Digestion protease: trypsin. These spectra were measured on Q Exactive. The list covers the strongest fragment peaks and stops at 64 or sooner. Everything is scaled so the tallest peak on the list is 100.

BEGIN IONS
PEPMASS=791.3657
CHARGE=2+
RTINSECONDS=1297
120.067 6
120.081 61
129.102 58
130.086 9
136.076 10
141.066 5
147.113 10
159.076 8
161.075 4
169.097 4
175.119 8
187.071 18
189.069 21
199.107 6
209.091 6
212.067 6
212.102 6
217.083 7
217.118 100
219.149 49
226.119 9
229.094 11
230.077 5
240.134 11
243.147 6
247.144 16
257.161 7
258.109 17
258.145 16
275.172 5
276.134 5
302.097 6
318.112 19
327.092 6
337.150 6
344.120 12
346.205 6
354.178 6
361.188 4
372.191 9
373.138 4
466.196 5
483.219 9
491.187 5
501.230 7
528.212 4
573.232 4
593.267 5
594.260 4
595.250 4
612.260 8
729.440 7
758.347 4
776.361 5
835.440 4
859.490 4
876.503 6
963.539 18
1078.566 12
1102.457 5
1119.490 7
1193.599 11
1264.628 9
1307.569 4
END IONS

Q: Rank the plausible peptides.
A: MGEADDSFNRLAQK
Probability correct: 90%

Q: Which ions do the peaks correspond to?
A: F immonium = 120.081, y1-H2O = 129.102, y1-NH3 = 130.086, y1 = 147.113, a2 = 161.075, b2 = 189.069, y2-H2O = 257.161, internal-GEA = 258.109, y2-NH3 = 258.145, y2 = 275.172, internal-ADD = 302.097, b3 = 318.112, y3 = 346.205, internal-GEAD = 373.138, y6 = 729.440, y7 = 876.503, y8 = 963.539, y9 = 1078.566, y10 = 1193.599, y11 = 1264.628, b12 = 1307.569

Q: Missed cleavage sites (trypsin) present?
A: The sequence shows 1: after R10.

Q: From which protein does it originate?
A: 40S ribosomal protein S21 (AA0117_g7385, A0A4Q4NCR1, Alternaria alternata), residues 61 to 74; number of other genes with the same peptide: 1.

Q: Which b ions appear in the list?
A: b2, b3 and b12.

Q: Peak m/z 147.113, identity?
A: Ion: y1. m/z: 147.113. Corresponds to the last residue (K), charge 1+.